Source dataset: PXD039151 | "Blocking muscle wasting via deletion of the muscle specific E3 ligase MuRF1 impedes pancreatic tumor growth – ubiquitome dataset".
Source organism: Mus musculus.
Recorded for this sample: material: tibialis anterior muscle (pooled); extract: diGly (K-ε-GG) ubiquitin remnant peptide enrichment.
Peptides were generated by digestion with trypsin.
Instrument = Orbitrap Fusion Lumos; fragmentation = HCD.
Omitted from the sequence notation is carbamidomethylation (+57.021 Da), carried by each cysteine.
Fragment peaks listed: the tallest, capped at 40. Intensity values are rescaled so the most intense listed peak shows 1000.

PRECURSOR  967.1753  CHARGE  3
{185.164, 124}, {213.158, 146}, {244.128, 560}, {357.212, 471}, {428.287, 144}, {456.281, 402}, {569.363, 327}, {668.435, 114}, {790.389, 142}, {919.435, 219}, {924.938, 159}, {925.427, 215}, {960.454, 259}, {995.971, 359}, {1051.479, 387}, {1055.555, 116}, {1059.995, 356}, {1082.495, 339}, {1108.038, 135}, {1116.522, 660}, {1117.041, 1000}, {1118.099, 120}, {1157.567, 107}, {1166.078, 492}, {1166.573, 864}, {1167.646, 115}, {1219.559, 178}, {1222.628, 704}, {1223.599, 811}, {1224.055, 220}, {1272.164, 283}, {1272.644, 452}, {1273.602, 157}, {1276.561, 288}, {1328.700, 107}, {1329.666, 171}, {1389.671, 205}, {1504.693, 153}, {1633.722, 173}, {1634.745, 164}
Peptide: SGVLVLVIQAASKEDLGHYECELVNR
Posterior probability: 0.99
Close rivals: none
Chemical formula: C126H207N35O41S; Bonds covered: 17 of 25; Measured neutral mass: 2898.504 Da
Fragment annotation: y20^2+ M+1 at 1166.573, y21^2+ at 1222.628, y19^2+ at 1116.522, b3 at 244.128, y20^2+ at 1166.078, b4 at 357.212, b5 at 456.281, y18-NH3^2+ at 1051.479, y17^2+ at 995.971, y18^2+ at 1059.995, y8 at 1082.495, b6 at 569.363, y10 at 1276.561, y22^2+ at 1272.164, y16^2+ at 960.454, y7 at 919.435, y11 at 1389.671, y9 at 1219.559, y13 at 1633.722, y15^2+ at 924.938, y12 at 1504.693, int(VL) at 213.158, a5 at 428.287, y6 at 790.389, y19-NH3^2+ at 1108.038, int(VL-CO) at 185.164, b20^2+ at 1055.555, b7 at 668.435, y23^2+ at 1328.700, y20-NH3^2+ at 1157.567